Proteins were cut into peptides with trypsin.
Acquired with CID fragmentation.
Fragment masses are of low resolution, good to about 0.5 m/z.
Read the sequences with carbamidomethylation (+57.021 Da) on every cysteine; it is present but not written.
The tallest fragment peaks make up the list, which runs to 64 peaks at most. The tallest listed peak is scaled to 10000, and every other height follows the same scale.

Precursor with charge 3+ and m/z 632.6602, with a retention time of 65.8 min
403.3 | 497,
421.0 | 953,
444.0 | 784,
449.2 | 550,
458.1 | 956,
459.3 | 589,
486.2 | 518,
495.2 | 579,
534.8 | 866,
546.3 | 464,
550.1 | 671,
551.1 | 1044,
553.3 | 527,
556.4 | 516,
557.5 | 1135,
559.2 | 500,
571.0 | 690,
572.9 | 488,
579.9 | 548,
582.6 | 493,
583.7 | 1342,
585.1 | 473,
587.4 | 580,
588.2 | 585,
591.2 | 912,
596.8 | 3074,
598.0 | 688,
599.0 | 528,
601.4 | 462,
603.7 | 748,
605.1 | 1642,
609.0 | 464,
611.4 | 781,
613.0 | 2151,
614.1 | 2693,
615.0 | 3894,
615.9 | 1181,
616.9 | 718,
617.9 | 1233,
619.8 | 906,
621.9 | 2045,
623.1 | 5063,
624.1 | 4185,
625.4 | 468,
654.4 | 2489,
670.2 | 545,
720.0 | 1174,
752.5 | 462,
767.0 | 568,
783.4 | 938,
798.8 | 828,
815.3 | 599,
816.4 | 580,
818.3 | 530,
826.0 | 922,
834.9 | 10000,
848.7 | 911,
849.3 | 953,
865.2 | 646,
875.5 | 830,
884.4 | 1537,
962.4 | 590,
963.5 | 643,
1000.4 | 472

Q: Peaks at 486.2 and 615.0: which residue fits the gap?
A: The spacing of 128.8 matches glutamate (E), whose residue mass is 129.0.

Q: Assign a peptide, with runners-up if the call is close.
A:
  SLVWEHFTIEPVPGER (confidence 99%)

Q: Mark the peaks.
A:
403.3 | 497 unassigned,
421.0 | 953 unassigned,
444.0 | 784 unassigned,
449.2 | 550 unassigned,
458.1 | 956 y4,
459.3 | 589 unassigned,
486.2 | 518 b4,
495.2 | 579 unassigned,
534.8 | 866 unassigned,
546.3 | 464 unassigned,
550.1 | 671 unassigned,
551.1 | 1044 unassigned,
553.3 | 527 unassigned,
556.4 | 516 unassigned,
557.5 | 1135 b9++ or y5,
559.2 | 500 unassigned,
571.0 | 690 unassigned,
572.9 | 488 y10++,
579.9 | 548 unassigned,
582.6 | 493 unassigned,
583.7 | 1342 unassigned,
585.1 | 473 unassigned,
587.4 | 580 unassigned,
588.2 | 585 unassigned,
591.2 | 912 unassigned,
596.8 | 3074 unassigned,
598.0 | 688 unassigned,
599.0 | 528 unassigned,
601.4 | 462 unassigned,
603.7 | 748 unassigned,
605.1 | 1642 unassigned,
609.0 | 464 unassigned,
611.4 | 781 unassigned,
613.0 | 2151 b10-H2O++,
614.1 | 2693 unassigned,
615.0 | 3894 b5,
615.9 | 1181 b5 M+1,
616.9 | 718 unassigned,
617.9 | 1233 unassigned,
619.8 | 906 unassigned,
621.9 | 2045 b10++,
623.1 | 5063 unassigned,
624.1 | 4185 unassigned,
625.4 | 468 unassigned,
654.4 | 2489 y6,
670.2 | 545 unassigned,
720.0 | 1174 b12++,
752.5 | 462 unassigned,
767.0 | 568 unassigned,
783.4 | 938 y7,
798.8 | 828 y13++,
815.3 | 599 unassigned,
816.4 | 580 unassigned,
818.3 | 530 unassigned,
826.0 | 922 unassigned,
834.9 | 10000 unassigned,
848.7 | 911 y14++,
849.3 | 953 unassigned,
865.2 | 646 unassigned,
875.5 | 830 unassigned,
884.4 | 1537 unassigned,
962.4 | 590 unassigned,
963.5 | 643 unassigned,
1000.4 | 472 b8

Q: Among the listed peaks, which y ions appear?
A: y4, y6, y7, y10, y13 and y14.

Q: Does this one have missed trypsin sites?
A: No missed sites.

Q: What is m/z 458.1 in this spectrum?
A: What appears at m/z 458.1 is y4, namely the last 4 residues (PGER), charge 1+.

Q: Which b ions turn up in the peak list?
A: b4, b5, b8, b10 and b12.